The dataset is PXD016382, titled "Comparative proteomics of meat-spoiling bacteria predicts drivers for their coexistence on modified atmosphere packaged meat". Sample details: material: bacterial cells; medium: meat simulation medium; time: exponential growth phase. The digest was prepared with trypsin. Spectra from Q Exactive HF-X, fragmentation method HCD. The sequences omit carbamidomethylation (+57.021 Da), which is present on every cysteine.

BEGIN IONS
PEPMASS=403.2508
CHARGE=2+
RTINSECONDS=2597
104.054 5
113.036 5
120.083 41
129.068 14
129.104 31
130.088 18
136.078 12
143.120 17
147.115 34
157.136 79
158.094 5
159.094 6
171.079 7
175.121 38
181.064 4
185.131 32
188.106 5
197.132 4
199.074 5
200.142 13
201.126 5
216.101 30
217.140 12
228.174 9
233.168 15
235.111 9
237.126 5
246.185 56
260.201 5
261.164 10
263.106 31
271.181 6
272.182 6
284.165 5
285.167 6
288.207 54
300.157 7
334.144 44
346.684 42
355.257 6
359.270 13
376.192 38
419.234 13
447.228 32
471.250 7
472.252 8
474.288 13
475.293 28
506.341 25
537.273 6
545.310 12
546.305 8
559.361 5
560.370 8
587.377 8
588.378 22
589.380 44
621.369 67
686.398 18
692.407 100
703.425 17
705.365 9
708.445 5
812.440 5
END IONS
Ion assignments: y6 692.41, a2 157.14, y5 621.37, y2 246.19, ADF internal 334.14, Imm-F 120.08, DFI internal 376.19, y1 147.12, b2 185.13, b4 447.23, DF internal 263.11, y1-H2O 129.10, y4 506.34, y1-NH3 130.09, FI-CO internal 233.17, a4 419.23, y3 359.27, FI internal 261.16, y2-H2O 228.17, DF-CO internal 235.11, b3 300.16
Possible peptides: {"LADFIVK": "99%"}
Molecular formula: C39H64N8O10
Share of listed intensity explained: 56%
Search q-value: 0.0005
Neutral mass: 804.487 Da
Order not fixed by the main ion series: none